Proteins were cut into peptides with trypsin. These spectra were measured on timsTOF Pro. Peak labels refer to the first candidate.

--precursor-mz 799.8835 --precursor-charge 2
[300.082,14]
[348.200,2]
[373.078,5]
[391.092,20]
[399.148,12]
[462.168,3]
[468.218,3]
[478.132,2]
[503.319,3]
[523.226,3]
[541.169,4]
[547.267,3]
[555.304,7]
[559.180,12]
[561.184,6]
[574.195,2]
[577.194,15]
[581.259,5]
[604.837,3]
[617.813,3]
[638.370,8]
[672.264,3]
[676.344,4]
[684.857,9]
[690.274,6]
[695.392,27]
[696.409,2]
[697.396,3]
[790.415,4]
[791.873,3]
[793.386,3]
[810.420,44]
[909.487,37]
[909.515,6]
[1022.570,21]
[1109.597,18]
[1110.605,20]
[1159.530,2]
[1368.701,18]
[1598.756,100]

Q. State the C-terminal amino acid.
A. Arginine (R).

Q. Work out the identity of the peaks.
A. 373.078 is b3-H2O; 391.092 is b3; 555.304 is y10++; 559.180 is b5-H2O; 577.194 is b5; 604.837 is y11++; 638.370 is y5; 672.264 is b6-H2O; 676.344 is y12-NH3++; 684.857 is y12++; 690.274 is b6; 695.392 is y6; 793.386 is y7-NH3; 810.420 is y7; 909.487 is y8; 1022.570 is y9; 1109.597 is y10; 1110.605 is y10 iso1; 1368.701 is y12; 1598.756 is p

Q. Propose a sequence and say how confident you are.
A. DDC[Carbamidomethyl]VSLVDGHNVLR - 0.99

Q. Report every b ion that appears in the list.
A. b3, b5 and b6.